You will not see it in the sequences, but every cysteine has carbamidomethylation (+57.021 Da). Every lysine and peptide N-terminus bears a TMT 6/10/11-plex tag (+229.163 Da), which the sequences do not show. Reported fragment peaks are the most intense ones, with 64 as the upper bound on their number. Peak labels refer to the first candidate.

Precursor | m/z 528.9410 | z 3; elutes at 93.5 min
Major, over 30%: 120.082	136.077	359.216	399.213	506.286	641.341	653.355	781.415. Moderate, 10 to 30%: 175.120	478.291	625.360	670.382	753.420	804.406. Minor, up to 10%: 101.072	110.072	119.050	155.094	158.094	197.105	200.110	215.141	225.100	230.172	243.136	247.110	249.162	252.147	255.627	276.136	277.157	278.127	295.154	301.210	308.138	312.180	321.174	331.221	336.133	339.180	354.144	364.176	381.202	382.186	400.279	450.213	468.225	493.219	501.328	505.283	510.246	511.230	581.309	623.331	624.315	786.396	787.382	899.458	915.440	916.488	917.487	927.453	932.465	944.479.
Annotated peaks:
101.072 → Imm-Q
110.072 → Imm-H
120.082 → Imm-F
136.077 → Imm-Y
158.094 → y(1)-NH3
175.120 → y(1)
197.105 → SH-CO internal
200.110 → y(3)++
215.141 → LE-CO internal
225.100 → SH internal
230.172 → intact tag
243.136 → LE internal
249.162 → YL-CO internal
255.627 → y(4)-H2O++
276.136 → FQ internal
277.157 → YL internal
295.154 → y(2)-NH3
312.180 → y(2)
321.174 → y(5)++
331.221 → a(1)
336.133 → ESH-H2O internal
354.144 → ESH internal
359.216 → b(1)
381.202 → y(3)-H2O
382.186 → y(3)-NH3
399.213 → y(3)
478.291 → a(2)
506.286 → b(2)
510.246 → y(4)-H2O
511.230 → y(4)-NH3
623.331 → y(5)-H2O
624.315 → y(5)-NH3
625.360 → a(3)
641.341 → y(5)
653.355 → b(3)
753.420 → a(4)
781.415 → b(4)
786.396 → y(6)-H2O
787.382 → y(6)-NH3
804.406 → y(6)
915.440 → y(7)-NH3
916.488 → a(5)
917.487 → a(5) iso1
927.453 → b(5)-NH3
932.465 → y(7)
944.479 → b(5)
ID: EFFQYLESHR (prob. 0.99)
Modified residues: only the fixed ones
Mass error: +4.8 ppm
Bonds covered: 8 of 9
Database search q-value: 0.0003
Species: Desulfitobacterium hafniense
Precursor neutral mass: 1583.801 Da

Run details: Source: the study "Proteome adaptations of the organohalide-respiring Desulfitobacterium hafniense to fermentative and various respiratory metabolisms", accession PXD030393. The origin of the sample is Desulfitobacterium hafniense DCB-2. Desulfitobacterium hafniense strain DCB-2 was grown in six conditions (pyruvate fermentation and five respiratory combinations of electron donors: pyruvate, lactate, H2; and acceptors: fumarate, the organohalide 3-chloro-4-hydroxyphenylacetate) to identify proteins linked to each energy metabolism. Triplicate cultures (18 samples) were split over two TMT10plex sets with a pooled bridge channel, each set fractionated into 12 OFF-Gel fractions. Recorded for this sample: strain: DCB-2; material: cells; extract: OFF-Gel peptide fraction; fraction: 05. The digesting enzyme was trypsin. Instrument: Orbitrap Fusion Lumos, HCD.